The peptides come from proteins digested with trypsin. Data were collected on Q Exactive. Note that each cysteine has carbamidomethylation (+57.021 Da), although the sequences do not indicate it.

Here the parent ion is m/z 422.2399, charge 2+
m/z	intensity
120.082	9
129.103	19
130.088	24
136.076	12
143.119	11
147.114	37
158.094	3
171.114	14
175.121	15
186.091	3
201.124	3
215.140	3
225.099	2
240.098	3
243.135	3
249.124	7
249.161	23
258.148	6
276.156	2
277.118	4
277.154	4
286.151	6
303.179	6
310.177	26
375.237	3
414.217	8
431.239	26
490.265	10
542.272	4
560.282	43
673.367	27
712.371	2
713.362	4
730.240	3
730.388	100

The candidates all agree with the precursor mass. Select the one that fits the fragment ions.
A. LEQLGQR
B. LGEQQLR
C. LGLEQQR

Answer: C
Matches among the b and y ions: 4 for A, 4 for B and 7 for C.

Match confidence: confident
Fragment assignments:
a2: 143.119
y1-NH3: 158.094
b2: 171.114
y1: 175.121
internal LE-CO: 215.140
internal LE: 243.135
y2-NH3: 286.151
y2: 303.179
y3: 431.239
y4-H2O: 542.272
y4: 560.282
y5: 673.367
y6-H2O: 712.371
y6-NH3: 713.362
y6: 730.388